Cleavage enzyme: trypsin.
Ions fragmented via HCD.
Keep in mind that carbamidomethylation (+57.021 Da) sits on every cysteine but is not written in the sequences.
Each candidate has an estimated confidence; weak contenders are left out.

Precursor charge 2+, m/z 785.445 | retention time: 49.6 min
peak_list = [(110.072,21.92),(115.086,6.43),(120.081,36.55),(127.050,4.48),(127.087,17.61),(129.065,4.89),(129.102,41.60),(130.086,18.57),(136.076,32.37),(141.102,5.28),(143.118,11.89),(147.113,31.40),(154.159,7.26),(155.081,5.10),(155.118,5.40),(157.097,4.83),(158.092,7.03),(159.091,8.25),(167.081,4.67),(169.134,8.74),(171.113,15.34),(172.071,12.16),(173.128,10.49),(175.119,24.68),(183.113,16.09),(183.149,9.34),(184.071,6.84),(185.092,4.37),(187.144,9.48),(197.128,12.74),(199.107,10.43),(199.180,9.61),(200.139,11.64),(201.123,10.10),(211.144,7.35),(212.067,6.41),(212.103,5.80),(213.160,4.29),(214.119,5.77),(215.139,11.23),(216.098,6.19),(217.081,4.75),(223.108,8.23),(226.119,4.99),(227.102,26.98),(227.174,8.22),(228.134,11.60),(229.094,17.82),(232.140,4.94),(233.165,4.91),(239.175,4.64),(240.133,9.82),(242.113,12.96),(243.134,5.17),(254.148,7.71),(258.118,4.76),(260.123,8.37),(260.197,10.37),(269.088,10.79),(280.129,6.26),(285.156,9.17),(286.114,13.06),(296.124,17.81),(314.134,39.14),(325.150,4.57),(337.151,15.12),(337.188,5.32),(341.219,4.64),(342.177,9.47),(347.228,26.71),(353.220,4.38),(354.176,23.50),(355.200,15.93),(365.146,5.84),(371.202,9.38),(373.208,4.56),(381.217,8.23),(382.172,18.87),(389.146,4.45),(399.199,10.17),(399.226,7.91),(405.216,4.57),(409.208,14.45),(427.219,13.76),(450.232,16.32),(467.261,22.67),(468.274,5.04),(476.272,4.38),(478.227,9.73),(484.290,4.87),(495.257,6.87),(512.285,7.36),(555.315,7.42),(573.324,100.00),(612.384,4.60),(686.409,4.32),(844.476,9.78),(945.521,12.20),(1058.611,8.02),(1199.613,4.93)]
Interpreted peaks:
147.113	y1
260.197	y2
347.228	y3
476.272	y4
573.324	y5
686.409	y6
844.476	y8
945.521	y9
1058.611	y10
171.113	b2
285.156	b3
399.199	b4
512.285	b5
129.102	y1-H2O
130.086	y1-NH3
555.315	y5-H2O
382.172	b4-NH3
495.257	b5-NH3
143.118	a2
371.202	a4
484.290	a5
242.113	int TGT-H2O
260.123	int TGT
286.114	int GNN
296.124	int PES-H2O
314.134	int PES
341.219	int NLL
342.177	int NNL
373.208	int LTGT
427.219	int IPES
Matches:
#1 LGNNLLTGTIPESIK (confidence 0.99)
PTMs: none
Chemical formula: C69H120N18O23
Calculated mass: 1568.8774 Da
Explained intensity: 41%
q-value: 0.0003
Precursor neutral mass: 1568.875 Da
Order taken from the database: L1-G2, G8-T9